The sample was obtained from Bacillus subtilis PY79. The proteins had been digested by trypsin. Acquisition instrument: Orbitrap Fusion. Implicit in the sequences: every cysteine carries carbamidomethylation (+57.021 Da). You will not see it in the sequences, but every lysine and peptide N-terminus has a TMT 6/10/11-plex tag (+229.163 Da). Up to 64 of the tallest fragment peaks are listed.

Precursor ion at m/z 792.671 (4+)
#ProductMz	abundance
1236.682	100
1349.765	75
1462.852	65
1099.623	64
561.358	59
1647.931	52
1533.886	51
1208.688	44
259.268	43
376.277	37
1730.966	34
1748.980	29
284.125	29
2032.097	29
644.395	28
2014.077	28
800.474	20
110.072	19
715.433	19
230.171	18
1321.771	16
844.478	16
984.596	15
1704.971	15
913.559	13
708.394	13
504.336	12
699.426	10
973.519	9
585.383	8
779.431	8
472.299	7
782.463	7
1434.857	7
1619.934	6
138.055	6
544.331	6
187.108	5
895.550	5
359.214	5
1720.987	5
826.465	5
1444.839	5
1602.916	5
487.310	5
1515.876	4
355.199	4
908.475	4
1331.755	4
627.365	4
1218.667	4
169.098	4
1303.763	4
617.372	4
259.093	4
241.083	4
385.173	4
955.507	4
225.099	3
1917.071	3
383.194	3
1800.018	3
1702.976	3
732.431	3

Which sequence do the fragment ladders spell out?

Precursor neutral mass is 3166.655 Da (m/z 792.671, charge state 4+).

For the y series, read from the C-terminus and start from water plus a proton (19.018):
y1 376.277: +357.259 = K(+229.16)
y2 504.336: +128.059 = Q
y3 561.358: +57.022 = G
y4 708.394: +147.036 = M(+15.99)
y5 779.431: +71.037 = A
y6 908.475: +129.044 = E
From the last y ion to the intact peptide (MH+): 2259.19 = unidentified residues

From a start of one proton (1.007), the b ions read from the N-terminal end:
b1 359.214: +358.207 = E with the terminal +229.16
b2 472.299: +113.085 = L/I
b3 585.383: +113.084 = L/I
b4 699.426: +114.043 = N
b5 800.474: +101.048 = T
b6 913.559: +113.085 = L/I
b7 984.596: +71.037 = A
b8 1099.623: +115.027 = D
b9 1236.682: +137.059 = H
b10 1349.765: +113.083 = L/I
b11 1462.852: +113.087 = L/I
b12 1533.886: +71.034 = A
b13 1647.931: +114.045 = N
b14 1748.980: +101.049 = T
b16 1917.071: +168.091 = tentatively A + P, order unknown
b17 2032.097: +115.026 = D

Joining the ladders at b 2032.097 and y 908.475: 228.10 = tentatively D + L/I, or E + V, or M + P, or N + N, order unknown

These singly charged ions give only part of the sequence: ELLNTLADHLLANT(168.091 Da)D(228.10 Da)EAM(ox)GQK. Each L may be isoleucine.

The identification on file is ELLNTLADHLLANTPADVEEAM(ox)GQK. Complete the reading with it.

- PA: calculated 168.090, observed 168.091
- VE: calculated 228.111, observed 228.10
Whole peptide: calculated 3166.659 Da, measured 3166.655.

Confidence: near certain
Peak labels:
110.072,imm H
169.098,internal-PA
230.171,cleaved tag
241.083,internal-EE-H2O
259.093,internal-EE
284.125,internal-PAD
359.214,b1
376.277,y1
383.194,internal-PADV
385.173,internal-TPAD
472.299,b2
487.310,y2-NH3
504.336,y2
544.331,y3-NH3
561.358,y3
585.383,b3
644.395,y4-CH4SO
699.426,b4
708.394,y4
715.433,y5-CH4SO
779.431,y5
782.463,b5-H2O
800.474,b5
844.478,y6-CH4SO
895.550,b6-H2O
908.475,y6
913.559,b6
973.519,y7-CH4SO
984.596,b7
1099.623,b8
1208.688,a9
1218.667,b9-H2O
1236.682,b9
1321.771,a10
1331.755,b10-H2O
1349.765,b10
1434.857,a11
1444.839,b11-H2O
1462.852,b11
1515.876,b12-H2O
1533.886,b12
1619.934,a13
1647.931,b13
1720.987,a14
1730.966,b14-H2O
1748.980,b14
1917.071,b16
2014.077,b17-H2O
2032.097,b17